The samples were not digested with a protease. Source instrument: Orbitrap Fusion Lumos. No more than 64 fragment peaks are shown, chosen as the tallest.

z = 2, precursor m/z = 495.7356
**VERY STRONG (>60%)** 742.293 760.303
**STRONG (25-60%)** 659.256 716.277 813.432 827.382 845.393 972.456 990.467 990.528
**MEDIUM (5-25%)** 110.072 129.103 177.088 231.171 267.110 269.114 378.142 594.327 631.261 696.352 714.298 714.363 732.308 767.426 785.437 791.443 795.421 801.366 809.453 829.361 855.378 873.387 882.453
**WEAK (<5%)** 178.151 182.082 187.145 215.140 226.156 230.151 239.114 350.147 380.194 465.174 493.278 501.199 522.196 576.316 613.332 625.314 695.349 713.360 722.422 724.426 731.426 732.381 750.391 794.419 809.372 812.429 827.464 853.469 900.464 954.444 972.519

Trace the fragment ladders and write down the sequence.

Neutral mass 989.457 Da (precursor m/z 495.7356, 2+).

With water plus a proton (19.018) as the starting point, the y ladder from the C-terminus reads:
y2 231.171: +212.153 = a gap that fits L/I + V (order open)
y 613.332: +382.161 = residues left unassigned
y 750.391: +137.059 = H
Gap between the last y ion and the whole peptide (MH+): 240.07 = a gap that fits C + H (order open)

b series, N-terminal end first, starting from the mass of a proton (1.007):
b 378.142: +377.135 = residues left unassigned
b 465.174: +87.032 = S
b 522.196: +57.022 = G
b 659.256: +137.060 = H
b 760.303: +101.047 = T
b 873.387: +113.084 = L/I
Mass difference, last b ion to MH+ minus H2O: 99.07 = V

Partial sequence: [240.07 Da]HSGHTLV. L is written for L/I.

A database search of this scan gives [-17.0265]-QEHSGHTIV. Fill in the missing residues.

The gap of 240.07 is [-17.0265]-QE, calculated 240.075.
The peptide's calculated mass is 989.457 Da.

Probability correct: 99%
Assigned peaks: b7 (760.303), b7-H2O (742.293), b6 (659.256), p (990.467), a8 (845.393), a7 (732.308), b8 (873.387), a6 (631.261), b8-H2O (855.378), H immonium (110.072), b3 (378.142), y2 (231.171), y6 (613.332), b4 (465.174), y7 (750.391), b5 (522.196), a3 (350.147), y7-H2O (732.381)
Likely also present: HEILTKSY, charge 2, m/z 495.77; its peaks: y1 (182.082), b2 (267.110), y2 (269.114), b3 (380.194), b4 (493.278), b5 (594.327), b6 (722.422), y6 (724.426), b7 (809.453), y7 (853.469)